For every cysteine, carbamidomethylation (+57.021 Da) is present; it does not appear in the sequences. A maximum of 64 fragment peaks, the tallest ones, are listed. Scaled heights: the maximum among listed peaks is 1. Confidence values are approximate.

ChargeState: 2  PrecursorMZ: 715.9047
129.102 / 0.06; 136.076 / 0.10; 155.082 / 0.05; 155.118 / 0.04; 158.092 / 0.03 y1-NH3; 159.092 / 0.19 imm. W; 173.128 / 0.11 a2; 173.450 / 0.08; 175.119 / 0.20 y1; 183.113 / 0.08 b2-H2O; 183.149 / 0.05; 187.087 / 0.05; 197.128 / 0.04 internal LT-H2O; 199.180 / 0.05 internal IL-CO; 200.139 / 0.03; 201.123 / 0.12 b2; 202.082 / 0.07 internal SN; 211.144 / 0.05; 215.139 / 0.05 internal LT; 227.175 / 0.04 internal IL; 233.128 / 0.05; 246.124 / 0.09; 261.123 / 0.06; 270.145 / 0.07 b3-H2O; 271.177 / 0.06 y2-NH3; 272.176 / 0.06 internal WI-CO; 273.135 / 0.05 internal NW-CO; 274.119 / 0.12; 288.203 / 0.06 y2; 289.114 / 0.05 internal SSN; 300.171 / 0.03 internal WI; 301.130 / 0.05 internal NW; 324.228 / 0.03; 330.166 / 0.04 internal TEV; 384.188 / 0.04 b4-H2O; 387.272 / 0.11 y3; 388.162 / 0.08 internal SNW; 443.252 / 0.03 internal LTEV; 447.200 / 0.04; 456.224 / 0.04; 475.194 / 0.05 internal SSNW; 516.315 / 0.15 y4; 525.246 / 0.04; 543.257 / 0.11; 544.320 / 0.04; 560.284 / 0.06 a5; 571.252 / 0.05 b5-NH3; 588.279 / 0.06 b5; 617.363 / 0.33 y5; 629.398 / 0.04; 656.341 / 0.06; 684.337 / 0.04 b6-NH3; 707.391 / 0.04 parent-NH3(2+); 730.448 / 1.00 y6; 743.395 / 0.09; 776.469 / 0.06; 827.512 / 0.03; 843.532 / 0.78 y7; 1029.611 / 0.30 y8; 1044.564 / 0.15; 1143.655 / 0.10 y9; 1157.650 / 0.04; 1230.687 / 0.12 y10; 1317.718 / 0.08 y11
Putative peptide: LSSNWILTEVLR
Confidence: 99%
Modified residues: none
Chemical formula: C65H107N17O19
Bond coverage: 11 of 11
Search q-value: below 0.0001
From protein: Aspartyl/glutamyl-tRNA(Asn/Gln) amidotransferase subunit B (gatB, Q8R680)
Taxon: Fusobacterium nucleatum
Measured neutral mass: 1429.795 Da
Residues the ladder does not order: none

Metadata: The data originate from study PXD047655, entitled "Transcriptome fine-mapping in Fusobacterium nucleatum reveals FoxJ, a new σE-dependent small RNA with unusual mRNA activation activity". Sampled organism(s): Fusobacterium nucleatum subsp. nucleatum ATCC 23726. Enzyme used for proteolysis: trypsin. Fragmentation: HCD; instrument: Orbitrap Fusion.